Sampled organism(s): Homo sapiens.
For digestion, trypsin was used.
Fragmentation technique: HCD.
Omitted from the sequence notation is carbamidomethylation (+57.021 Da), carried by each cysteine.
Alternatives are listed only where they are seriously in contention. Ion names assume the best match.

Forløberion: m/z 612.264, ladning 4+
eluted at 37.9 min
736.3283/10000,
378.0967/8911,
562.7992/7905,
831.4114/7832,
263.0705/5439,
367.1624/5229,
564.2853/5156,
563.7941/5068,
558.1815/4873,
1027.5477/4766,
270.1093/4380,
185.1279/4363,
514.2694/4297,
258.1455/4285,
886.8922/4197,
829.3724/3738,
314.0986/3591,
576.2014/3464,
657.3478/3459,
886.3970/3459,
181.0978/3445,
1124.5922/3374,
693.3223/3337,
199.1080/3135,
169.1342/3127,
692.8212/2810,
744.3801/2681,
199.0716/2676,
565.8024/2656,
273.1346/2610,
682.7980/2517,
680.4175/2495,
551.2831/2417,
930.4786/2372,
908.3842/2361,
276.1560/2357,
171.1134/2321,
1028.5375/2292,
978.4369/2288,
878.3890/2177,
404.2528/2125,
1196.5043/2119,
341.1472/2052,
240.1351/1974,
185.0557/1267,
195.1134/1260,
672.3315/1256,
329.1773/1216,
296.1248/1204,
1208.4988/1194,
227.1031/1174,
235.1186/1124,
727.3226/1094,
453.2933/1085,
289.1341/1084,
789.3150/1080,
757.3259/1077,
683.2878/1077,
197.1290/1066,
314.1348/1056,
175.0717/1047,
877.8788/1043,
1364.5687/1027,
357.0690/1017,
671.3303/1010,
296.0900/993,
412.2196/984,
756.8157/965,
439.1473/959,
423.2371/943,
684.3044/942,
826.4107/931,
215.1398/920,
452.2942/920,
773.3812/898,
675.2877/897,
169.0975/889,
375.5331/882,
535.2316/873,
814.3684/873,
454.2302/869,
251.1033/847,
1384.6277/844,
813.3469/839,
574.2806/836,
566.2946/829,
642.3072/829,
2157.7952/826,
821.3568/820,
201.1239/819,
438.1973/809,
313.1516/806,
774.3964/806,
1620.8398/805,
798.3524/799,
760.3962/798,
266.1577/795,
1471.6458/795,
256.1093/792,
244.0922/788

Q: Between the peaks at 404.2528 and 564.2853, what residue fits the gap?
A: The observed gap, 160.0325, agrees with the residue mass of cysteine (C) with carbamidomethylation, 160.0306.

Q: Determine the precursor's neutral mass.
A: Mass (neutral) 2445.027 Da, computed as (m/z − 1.00728) × 4.

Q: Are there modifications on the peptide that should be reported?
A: Yes. Modification entry: oxidation on M1.

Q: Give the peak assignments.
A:
- b2-CH4SO, 199.0716
- y2-H2O, 258.1455
- b2, 263.0705
- y2, 276.1560
- int. DPT-H2O, 296.1248
- b3-CH4SO, 314.0986
- int. DPT, 314.1348
- b3, 378.0967
- y3, 404.2528
- int. PTVN, 412.2196
- b5-H2O, 558.1815
- y4, 564.2853
- b5, 576.2014
- y10-NH3++, 684.3044
- y10++, 692.8212
- y5, 693.3223
- y11-H2O++, 727.3226
- y11++, 736.3283
- b7, 789.3150
- y12++, 829.3724
- y13-NH3++, 877.8788
- y13++, 886.3970
- y13++ M+1, 886.8922
- y10, 1384.6277
- y11, 1471.6458

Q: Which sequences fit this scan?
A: M[Oxidation]DDPTVNWSNERYEECKEK - near certain, 99%

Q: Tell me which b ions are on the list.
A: b2, b3, b5 and b7.